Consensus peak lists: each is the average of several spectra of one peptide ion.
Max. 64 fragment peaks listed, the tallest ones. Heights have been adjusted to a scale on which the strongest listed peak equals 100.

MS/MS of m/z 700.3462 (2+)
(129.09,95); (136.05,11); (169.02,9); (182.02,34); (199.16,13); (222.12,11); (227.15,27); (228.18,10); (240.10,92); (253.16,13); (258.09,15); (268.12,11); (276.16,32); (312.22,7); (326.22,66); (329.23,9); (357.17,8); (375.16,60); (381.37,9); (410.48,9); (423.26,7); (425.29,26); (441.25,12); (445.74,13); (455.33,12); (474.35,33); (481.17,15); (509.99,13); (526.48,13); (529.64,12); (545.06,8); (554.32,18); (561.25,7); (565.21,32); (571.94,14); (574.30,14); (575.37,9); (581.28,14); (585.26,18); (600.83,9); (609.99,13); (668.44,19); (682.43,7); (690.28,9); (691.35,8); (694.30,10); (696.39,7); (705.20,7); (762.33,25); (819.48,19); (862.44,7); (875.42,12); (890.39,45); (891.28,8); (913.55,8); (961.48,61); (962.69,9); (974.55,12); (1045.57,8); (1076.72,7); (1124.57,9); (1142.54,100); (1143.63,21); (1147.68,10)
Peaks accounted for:
136.05	Y immonium
182.02	y1+
240.10	b2-H2O+
253.16	y2+
258.09	b2+
474.35	b9++
571.94	y11++
609.99	b12++
705.20	y6+
762.33	y7+
875.42	y8+
974.55	y9+
1045.57	y10+
1076.72	b10+
1124.57	y11-H2O+
1142.54	y11+
1143.63	y11+ M+1
1147.68	b11+
Hits:
* EKPAVLGHDEAAY: confident
Modifications: none | From protein: Peptidoglycan-associated lipoprotein (pal, P0A912) | Residues whose order the peaks leave open: E1-K2, H8-D9

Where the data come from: Taxonomy: Escherichia coli. Peptides were fragmented with HCD. MS2 resolution: low (0.5 m/z tolerance).